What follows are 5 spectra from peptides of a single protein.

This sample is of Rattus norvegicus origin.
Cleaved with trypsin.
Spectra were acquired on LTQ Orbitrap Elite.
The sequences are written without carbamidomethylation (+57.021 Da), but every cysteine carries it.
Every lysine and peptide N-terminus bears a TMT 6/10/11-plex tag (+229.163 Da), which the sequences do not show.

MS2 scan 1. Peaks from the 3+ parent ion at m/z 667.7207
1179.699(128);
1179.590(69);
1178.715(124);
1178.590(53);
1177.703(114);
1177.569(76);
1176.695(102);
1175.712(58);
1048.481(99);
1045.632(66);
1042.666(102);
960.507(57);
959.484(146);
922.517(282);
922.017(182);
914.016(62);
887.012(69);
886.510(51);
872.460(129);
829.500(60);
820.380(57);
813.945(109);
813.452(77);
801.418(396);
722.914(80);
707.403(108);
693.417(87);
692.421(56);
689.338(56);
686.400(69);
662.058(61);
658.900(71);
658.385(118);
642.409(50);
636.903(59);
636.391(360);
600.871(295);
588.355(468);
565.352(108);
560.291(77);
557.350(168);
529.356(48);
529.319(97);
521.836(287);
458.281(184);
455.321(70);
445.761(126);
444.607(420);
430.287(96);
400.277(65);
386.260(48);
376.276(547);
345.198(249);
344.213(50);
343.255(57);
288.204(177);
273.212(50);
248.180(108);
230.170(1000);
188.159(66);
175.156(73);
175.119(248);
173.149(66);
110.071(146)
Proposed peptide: DLVEDASPKPDK
Reliability: near certain
Close rivals: none close
Annotation:
1179.699(128) "n/a";
1179.590(69) "n/a";
1178.715(124) "n/a";
1178.590(53) "n/a";
1177.703(114) "n/a";
1177.569(76) "n/a";
1176.695(102) "n/a";
1175.712(58) "n/a";
1048.481(99) "n/a";
1045.632(66) "n/a";
1042.666(102) "y5";
960.507(57) "n/a";
959.484(146) "b7";
922.517(282) "n/a";
922.017(182) "n/a";
914.016(62) "n/a";
887.012(69) "n/a";
886.510(51) "n/a";
872.460(129) "b6";
829.500(60) "n/a";
820.380(57) "n/a";
813.945(109) "n/a";
813.452(77) "n/a";
801.418(396) "b5";
722.914(80) "n/a";
707.403(108) "b9++";
693.417(87) "n/a";
692.421(56) "n/a";
689.338(56) "n/a";
686.400(69) "n/a";
662.058(61) "n/a";
658.900(71) "n/a";
658.385(118) "y8++";
642.409(50) "n/a";
636.903(59) "n/a";
636.391(360) "n/a";
600.871(295) "y7++";
588.355(468) "y3";
565.352(108) "y6++";
560.291(77) "n/a";
557.350(168) "b3";
529.356(48) "a3";
529.319(97) "n/a";
521.836(287) "y5++";
458.281(184) "b2";
455.321(70) "int. PK";
445.761(126) "n/a";
444.607(420) "n/a";
430.287(96) "a2";
400.277(65) "n/a";
386.260(48) "n/a";
376.276(547) "y1";
345.198(249) "b1";
344.213(50) "n/a";
343.255(57) "n/a";
288.204(177) "n/a";
273.212(50) "n/a";
248.180(108) "n/a";
230.170(1000) "cleaved tag";
188.159(66) "n/a";
175.156(73) "n/a";
175.119(248) "n/a";
173.149(66) "n/a";
110.071(146) "n/a"

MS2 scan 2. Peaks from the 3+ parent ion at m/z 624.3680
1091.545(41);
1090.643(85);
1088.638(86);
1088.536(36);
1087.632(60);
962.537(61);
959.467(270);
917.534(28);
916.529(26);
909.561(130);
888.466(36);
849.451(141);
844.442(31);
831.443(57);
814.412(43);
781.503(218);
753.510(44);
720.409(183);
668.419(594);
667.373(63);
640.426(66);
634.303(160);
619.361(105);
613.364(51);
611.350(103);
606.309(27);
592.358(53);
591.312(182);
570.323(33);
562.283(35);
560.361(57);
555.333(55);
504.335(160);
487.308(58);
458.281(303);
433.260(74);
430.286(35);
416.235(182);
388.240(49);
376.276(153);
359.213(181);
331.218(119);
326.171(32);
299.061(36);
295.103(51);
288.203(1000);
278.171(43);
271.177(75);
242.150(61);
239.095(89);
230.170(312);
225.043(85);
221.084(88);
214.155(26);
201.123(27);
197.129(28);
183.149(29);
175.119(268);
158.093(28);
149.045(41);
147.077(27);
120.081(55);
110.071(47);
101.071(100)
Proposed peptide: EVPLIQIETDQK
Reliability: near certain
Close rivals: none close
Annotation:
1091.545(41) "n/a";
1090.643(85) "n/a";
1088.638(86) "n/a";
1088.536(36) "n/a";
1087.632(60) "n/a";
962.537(61) "y6";
959.467(270) "n/a";
917.534(28) "n/a";
916.529(26) "n/a";
909.561(130) "b6";
888.466(36) "n/a";
849.451(141) "y5";
844.442(31) "n/a";
831.443(57) "y5-H2O";
814.412(43) "n/a";
781.503(218) "b5";
753.510(44) "a5";
720.409(183) "y4";
668.419(594) "b4";
667.373(63) "n/a";
640.426(66) "a4";
634.303(160) "n/a";
619.361(105) "y3";
613.364(51) "n/a";
611.350(103) "n/a";
606.309(27) "n/a";
592.358(53) "n/a";
591.312(182) "n/a";
570.323(33) "n/a";
562.283(35) "n/a";
560.361(57) "n/a";
555.333(55) "b3";
504.335(160) "y2";
487.308(58) "y2-NH3";
458.281(303) "b2";
433.260(74) "n/a";
430.286(35) "a2";
416.235(182) "n/a";
388.240(49) "n/a";
376.276(153) "y1";
359.213(181) "b1";
331.218(119) "a1";
326.171(32) "n/a";
299.061(36) "n/a";
295.103(51) "n/a";
288.203(1000) "n/a";
278.171(43) "n/a";
271.177(75) "n/a";
242.150(61) "n/a";
239.095(89) "n/a";
230.170(312) "cleaved tag";
225.043(85) "n/a";
221.084(88) "n/a";
214.155(26) "n/a";
201.123(27) "n/a";
197.129(28) "n/a";
183.149(29) "n/a";
175.119(268) "n/a";
158.093(28) "n/a";
149.045(41) "n/a";
147.077(27) "n/a";
120.081(55) "n/a";
110.071(47) "n/a";
101.071(100) "imm(Q)"

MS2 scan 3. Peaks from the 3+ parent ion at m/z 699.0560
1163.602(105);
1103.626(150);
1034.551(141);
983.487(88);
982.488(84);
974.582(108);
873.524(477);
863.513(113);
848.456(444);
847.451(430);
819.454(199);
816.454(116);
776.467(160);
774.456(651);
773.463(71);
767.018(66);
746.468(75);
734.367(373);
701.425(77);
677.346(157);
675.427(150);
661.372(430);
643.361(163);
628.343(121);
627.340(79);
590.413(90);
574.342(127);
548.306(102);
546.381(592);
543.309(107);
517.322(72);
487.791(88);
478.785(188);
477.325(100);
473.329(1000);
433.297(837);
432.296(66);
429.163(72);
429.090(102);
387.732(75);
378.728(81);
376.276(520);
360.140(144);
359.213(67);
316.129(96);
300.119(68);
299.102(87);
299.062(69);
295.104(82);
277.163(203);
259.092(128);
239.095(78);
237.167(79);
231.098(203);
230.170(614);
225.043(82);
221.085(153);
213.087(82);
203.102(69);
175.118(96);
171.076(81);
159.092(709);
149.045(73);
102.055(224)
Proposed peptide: SSIGSLVTEESTELGK
Reliability: near certain
Close rivals: none close
Annotation:
1163.602(105) "n/a";
1103.626(150) "b9";
1034.551(141) "n/a";
983.487(88) "n/a";
982.488(84) "n/a";
974.582(108) "b8";
873.524(477) "b7";
863.513(113) "y6";
848.456(444) "n/a";
847.451(430) "n/a";
819.454(199) "n/a";
816.454(116) "n/a";
776.467(160) "y5";
774.456(651) "b6";
773.463(71) "n/a";
767.018(66) "n/a";
746.468(75) "n/a";
734.367(373) "n/a";
701.425(77) "n/a";
677.346(157) "n/a";
675.427(150) "y4";
661.372(430) "b5";
643.361(163) "b5-H2O";
628.343(121) "n/a";
627.340(79) "n/a";
590.413(90) "n/a";
574.342(127) "b4";
548.306(102) "n/a";
546.381(592) "y3";
543.309(107) "n/a";
517.322(72) "b3";
487.791(88) "n/a";
478.785(188) "n/a";
477.325(100) "n/a";
473.329(1000) "n/a";
433.297(837) "y2";
432.296(66) "n/a";
429.163(72) "n/a";
429.090(102) "n/a";
387.732(75) "n/a";
378.728(81) "n/a";
376.276(520) "y1";
360.140(144) "int. TEE";
359.213(67) "n/a";
316.129(96) "n/a";
300.119(68) "n/a";
299.102(87) "n/a";
299.062(69) "n/a";
295.104(82) "n/a";
277.163(203) "n/a";
259.092(128) "n/a";
239.095(78) "n/a";
237.167(79) "n/a";
231.098(203) "n/a";
230.170(614) "cleaved tag";
225.043(82) "n/a";
221.085(153) "n/a";
213.087(82) "n/a";
203.102(69) "n/a";
175.118(96) "n/a";
171.076(81) "n/a";
159.092(709) "n/a";
149.045(73) "n/a";
102.055(224) "imm(E)"

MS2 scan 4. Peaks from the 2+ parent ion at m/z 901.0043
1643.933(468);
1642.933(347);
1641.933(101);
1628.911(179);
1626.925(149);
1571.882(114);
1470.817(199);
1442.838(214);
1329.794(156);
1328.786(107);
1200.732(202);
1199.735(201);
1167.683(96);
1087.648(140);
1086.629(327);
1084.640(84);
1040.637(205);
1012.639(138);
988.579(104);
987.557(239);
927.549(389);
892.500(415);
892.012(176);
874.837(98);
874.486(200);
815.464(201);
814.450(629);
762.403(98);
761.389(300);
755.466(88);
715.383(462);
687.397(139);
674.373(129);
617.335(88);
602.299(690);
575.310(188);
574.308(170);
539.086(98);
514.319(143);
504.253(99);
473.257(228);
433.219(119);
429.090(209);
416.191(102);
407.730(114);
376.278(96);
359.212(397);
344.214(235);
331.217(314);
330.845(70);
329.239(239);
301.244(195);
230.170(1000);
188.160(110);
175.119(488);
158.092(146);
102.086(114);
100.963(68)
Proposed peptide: ENEIVLLSGLASGNR
Reliability: near certain
Close rivals: none close
Annotation:
1643.933(468) "n/a";
1642.933(347) "n/a";
1641.933(101) "n/a";
1628.911(179) "n/a";
1626.925(149) "n/a";
1571.882(114) "n/a";
1470.817(199) "n/a";
1442.838(214) "n/a";
1329.794(156) "n/a";
1328.786(107) "n/a";
1200.732(202) "n/a";
1199.735(201) "n/a";
1167.683(96) "n/a";
1087.648(140) "n/a";
1086.629(327) "y11";
1084.640(84) "n/a";
1040.637(205) "n/a";
1012.639(138) "n/a";
988.579(104) "n/a";
987.557(239) "y10";
927.549(389) "b6";
892.500(415) "precursor-NH3++";
892.012(176) "precursor-H2O++";
874.837(98) "n/a";
874.486(200) "y9";
815.464(201) "n/a";
814.450(629) "b5";
762.403(98) "n/a";
761.389(300) "y8";
755.466(88) "n/a";
715.383(462) "b4";
687.397(139) "n/a";
674.373(129) "n/a";
617.335(88) "y6";
602.299(690) "b3";
575.310(188) "n/a";
574.308(170) "a3";
539.086(98) "n/a";
514.319(143) "n/a";
504.253(99) "y5";
473.257(228) "b2";
433.219(119) "y4";
429.090(209) "n/a";
416.191(102) "y4-NH3";
407.730(114) "n/a";
376.278(96) "n/a";
359.212(397) "b1";
344.214(235) "n/a";
331.217(314) "a1";
330.845(70) "n/a";
329.239(239) "n/a";
301.244(195) "n/a";
230.170(1000) "cleaved tag";
188.160(110) "n/a";
175.119(488) "y1";
158.092(146) "y1-NH3";
102.086(114) "n/a";
100.963(68) "n/a"

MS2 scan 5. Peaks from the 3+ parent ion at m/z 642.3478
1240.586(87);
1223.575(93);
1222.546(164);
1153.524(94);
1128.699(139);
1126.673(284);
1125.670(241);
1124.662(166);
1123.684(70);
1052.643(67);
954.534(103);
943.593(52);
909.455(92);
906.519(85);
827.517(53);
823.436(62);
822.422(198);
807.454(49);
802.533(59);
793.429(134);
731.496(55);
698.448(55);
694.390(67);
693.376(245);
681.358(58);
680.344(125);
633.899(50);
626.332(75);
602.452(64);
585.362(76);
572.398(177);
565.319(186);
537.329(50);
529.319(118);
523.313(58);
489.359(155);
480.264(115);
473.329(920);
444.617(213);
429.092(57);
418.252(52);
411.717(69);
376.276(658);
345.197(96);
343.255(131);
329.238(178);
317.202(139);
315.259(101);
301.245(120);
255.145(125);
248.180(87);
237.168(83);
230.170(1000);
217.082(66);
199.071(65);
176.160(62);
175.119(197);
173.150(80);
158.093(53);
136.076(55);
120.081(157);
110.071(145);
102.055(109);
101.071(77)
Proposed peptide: STFQESEDSIVPK
Reliability: near certain
Close rivals: none close
Annotation:
1240.586(87) "n/a";
1223.575(93) "n/a";
1222.546(164) "b9-H2O";
1153.524(94) "b8";
1128.699(139) "n/a";
1126.673(284) "n/a";
1125.670(241) "n/a";
1124.662(166) "n/a";
1123.684(70) "n/a";
1052.643(67) "n/a";
954.534(103) "n/a";
943.593(52) "n/a";
909.455(92) "b6";
906.519(85) "n/a";
827.517(53) "n/a";
823.436(62) "n/a";
822.422(198) "b5";
807.454(49) "n/a";
802.533(59) "n/a";
793.429(134) "n/a";
731.496(55) "n/a";
698.448(55) "n/a";
694.390(67) "n/a";
693.376(245) "b4";
681.358(58) "n/a";
680.344(125) "n/a";
633.899(50) "n/a";
626.332(75) "n/a";
602.452(64) "n/a";
585.362(76) "n/a";
572.398(177) "y3";
565.319(186) "b3";
537.329(50) "a3";
529.319(118) "n/a";
523.313(58) "n/a";
489.359(155) "n/a";
480.264(115) "n/a";
473.329(920) "y2";
444.617(213) "n/a";
429.092(57) "n/a";
418.252(52) "b2";
411.717(69) "n/a";
376.276(658) "y1";
345.197(96) "n/a";
343.255(131) "n/a";
329.238(178) "n/a";
317.202(139) "b1";
315.259(101) "n/a";
301.245(120) "n/a";
255.145(125) "n/a";
248.180(87) "n/a";
237.168(83) "y2++";
230.170(1000) "cleaved tag";
217.082(66) "n/a";
199.071(65) "n/a";
176.160(62) "n/a";
175.119(197) "n/a";
173.150(80) "n/a";
158.093(53) "n/a";
136.076(55) "n/a";
120.081(157) "imm(F)";
110.071(145) "n/a";
102.055(109) "imm(E)";
101.071(77) "imm(Q)"

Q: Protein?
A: A-kinase anchor protein SPHKAP (Sphkap, P0C6C0).